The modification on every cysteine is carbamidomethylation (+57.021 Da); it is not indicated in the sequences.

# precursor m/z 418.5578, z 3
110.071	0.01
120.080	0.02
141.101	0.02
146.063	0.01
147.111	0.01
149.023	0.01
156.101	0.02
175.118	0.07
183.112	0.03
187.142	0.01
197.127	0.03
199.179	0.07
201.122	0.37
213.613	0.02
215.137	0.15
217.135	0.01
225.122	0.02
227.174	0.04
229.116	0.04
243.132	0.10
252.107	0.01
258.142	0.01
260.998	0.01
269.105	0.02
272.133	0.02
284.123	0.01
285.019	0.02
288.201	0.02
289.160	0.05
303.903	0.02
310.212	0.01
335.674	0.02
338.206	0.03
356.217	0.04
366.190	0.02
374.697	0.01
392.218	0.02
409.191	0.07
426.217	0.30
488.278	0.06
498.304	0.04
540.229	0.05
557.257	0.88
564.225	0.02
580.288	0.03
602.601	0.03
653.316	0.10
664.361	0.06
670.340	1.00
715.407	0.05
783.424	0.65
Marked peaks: y1+ (175.118), y2+ (289.160), y3+ (426.217), y3++ (213.613), y4+ (557.257), y5+ (670.340), y5++ (335.674), y6+ (783.424), y6++ (392.218), b2+ (229.116), y2-NH3+ (272.133), y3-NH3+ (409.191), y4-NH3+ (540.229), y5-NH3+ (653.316), a2+ (201.122), int LL-CO (199.179), int LE-CO (215.137), int LE-H2O (225.122), int LL (227.174), int LE (243.132), int HN (252.107), int MH (269.105), int LEL-H2O (338.206), int LEL (356.217), Imm-H (110.071)
Rank 1: DLELLLMHNR
Certainty: firm, 99%
Chemical formula: C54H92N16O16S
Calculated mass: 1252.6598 Da
Error: -6.5 ppm
Share of listed intensity explained: 87%
Backbone bonds with an ion: 7 of 9
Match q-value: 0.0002
Protein match: 60S ribosomal protein L32 (PPAR00522_LOCUS6170, A0A7S0UUS7)
Protein positions: 82-91
Observed mass: 1252.652 Da
Order taken from the database: D1-L2, E3-L4

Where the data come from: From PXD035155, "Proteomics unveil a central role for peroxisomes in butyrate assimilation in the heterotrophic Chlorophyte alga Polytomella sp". Derived from Polytomella sp. SAG 198.80. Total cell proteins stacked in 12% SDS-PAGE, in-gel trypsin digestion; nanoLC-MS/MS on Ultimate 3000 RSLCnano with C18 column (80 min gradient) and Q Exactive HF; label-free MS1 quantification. Conditions of this sample: strain: SAG 198.80; material: cells; medium: HAP medium with acetate (1 gC/L); time: exponential growth phase. enzyme=trypsin. Mass spectrometer: Q Exactive HF.